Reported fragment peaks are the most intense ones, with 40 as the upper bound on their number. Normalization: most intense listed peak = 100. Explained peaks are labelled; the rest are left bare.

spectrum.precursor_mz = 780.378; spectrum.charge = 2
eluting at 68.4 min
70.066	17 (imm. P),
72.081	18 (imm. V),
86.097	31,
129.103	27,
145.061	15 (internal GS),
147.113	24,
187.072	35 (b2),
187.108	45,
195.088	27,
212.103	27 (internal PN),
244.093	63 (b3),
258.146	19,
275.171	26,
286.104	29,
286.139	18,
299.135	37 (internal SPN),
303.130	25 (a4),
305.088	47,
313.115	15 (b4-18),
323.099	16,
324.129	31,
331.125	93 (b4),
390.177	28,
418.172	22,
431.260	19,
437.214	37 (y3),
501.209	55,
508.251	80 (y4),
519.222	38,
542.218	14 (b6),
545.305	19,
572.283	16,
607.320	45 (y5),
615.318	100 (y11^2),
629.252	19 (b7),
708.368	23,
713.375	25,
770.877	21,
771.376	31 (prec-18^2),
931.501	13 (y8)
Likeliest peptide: DAGSPNSPQVVAFDR
Probability: 0.99
Molecular formula: C66H102N20O24; Explained intensity: 53%; Backbone bonds with an ion: 8 of 14; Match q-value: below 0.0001; Protein match: Enhancer of mRNA-decapping protein 4 (CNAG_04954, J9VR72); Protein positions: 642-656; Species: Cryptococcus neoformans; Neutral mass: 1558.741 Da; Residues the ladder does not order: D1-A2, P5-N6, P8-V10, F13-R15

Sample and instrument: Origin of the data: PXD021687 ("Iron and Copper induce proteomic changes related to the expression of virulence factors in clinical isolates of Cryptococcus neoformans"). Sample origin: Cryptococcus neoformans VNI. Sample conditions: strain: clinical isolate 2807 (VNI); material: cytoplasmic protein extract of yeast cells; medium: minimal medium. The peptides come from proteins digested with trypsin. The mass spectrometer was Q Exactive HF.